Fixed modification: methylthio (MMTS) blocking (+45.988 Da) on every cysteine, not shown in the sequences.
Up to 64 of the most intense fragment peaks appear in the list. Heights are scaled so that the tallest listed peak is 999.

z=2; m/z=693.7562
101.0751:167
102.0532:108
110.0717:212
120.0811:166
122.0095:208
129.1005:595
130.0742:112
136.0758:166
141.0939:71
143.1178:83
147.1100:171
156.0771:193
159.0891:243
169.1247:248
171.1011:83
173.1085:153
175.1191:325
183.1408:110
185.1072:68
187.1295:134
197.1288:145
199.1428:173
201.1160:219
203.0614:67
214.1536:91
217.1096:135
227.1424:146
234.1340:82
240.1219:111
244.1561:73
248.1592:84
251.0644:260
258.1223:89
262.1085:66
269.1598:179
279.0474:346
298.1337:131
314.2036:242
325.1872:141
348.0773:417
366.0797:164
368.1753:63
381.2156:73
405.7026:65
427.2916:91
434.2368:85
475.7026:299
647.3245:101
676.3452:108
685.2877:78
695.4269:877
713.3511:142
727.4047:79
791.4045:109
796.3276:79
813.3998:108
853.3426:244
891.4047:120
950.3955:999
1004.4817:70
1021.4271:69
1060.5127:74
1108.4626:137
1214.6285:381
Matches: {"CESAPGCGTWQR": "99%"}
Mods: only the fixed ones
Molecular formula: C54H83N17O18S4
Calculated mass: 1385.4985 Da
Precursor error: -0.5 ppm
Explained intensity: 28%
Bond coverage: 7 of 11
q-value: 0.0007
Measured neutral mass: 1385.498 Da
Order taken from the database: C1-E2, G8-Q11
Peak labels: a1 (122.0095), imm(W) (159.0891), y1 (175.1191), b2 (279.0474), b3 (366.0797), y8^2 (475.7026), y5 (647.3245), y6 (796.3276), y7 (853.3426), y8 (950.3955), y9 (1021.4271), y10 (1108.4626)

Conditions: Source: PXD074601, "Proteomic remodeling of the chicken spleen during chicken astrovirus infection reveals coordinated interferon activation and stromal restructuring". This one is from Gallus gallus. For digestion, trypsin was used. Source instrument: Q Exactive.